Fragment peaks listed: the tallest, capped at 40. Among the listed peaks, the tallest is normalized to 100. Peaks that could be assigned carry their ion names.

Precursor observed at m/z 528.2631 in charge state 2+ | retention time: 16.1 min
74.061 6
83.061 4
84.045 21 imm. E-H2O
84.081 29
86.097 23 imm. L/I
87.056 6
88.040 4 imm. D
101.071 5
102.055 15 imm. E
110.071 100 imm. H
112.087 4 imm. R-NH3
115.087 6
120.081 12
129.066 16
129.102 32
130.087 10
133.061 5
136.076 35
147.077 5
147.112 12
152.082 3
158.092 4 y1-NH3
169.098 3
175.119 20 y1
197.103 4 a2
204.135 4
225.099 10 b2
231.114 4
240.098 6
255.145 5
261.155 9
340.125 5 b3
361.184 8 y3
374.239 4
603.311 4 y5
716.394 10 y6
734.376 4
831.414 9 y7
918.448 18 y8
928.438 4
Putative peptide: HSDILEGER (good, 90%)
Mods: none
Formula: C43H70N14O17
Calculated monoisotopic mass: 1054.5043 Da
Precursor error: +6.9 ppm
Matched intensity: 53%
Bond coverage: 6 of 8
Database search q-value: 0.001
Protein: Heat shock protein 110 (PF3D7_0708800, Q8IC01)
Protein's organism: Plasmodium falciparum
Neutral mass: 1054.512 Da

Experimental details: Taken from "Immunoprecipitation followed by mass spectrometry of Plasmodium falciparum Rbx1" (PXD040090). Taxon: Plasmodium falciparum 3D7. Experimental condition: genotype: episomal PfRbx1-myc expression; treatment: Myc-Trap immunoprecipitation; extract: anti-Myc immunoprecipitate eluate. Enzymatic digestion was performed using trypsin. The instrument was Q Exactive HF, and the fragmentation method was HCD.